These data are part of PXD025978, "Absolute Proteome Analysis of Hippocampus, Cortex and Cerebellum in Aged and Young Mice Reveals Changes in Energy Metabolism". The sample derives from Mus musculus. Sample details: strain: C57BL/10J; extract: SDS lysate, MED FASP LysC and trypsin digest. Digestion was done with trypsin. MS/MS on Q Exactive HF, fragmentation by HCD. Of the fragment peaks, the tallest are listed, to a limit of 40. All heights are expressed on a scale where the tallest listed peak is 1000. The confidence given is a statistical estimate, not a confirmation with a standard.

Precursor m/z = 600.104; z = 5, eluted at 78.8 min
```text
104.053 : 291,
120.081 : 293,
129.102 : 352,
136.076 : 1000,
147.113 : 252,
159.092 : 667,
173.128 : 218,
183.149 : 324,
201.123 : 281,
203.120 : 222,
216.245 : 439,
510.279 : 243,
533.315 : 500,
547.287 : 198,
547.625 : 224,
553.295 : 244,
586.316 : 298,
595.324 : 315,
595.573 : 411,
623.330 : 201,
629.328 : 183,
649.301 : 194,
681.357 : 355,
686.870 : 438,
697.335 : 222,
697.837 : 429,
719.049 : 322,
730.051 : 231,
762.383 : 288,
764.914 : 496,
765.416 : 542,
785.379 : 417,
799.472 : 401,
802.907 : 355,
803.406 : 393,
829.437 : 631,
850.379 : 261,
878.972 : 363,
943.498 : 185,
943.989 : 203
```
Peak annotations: y11++ (686.870) | y13++ (764.914) | y13+++ (510.279) | y14++ (829.437) | y14+++ (553.295) | y15++ (878.972) | y15+++ (586.316) | y16++ (943.498) | y16+++ (629.328) | imm(Y) (136.076) | imm(W) (159.092) | y13++ isotope (765.416)
Best match: YPGDHELLWEVEGVGHWHQRVPVTR
Conf.: tentative
Measured neutral mass: 2995.484 Da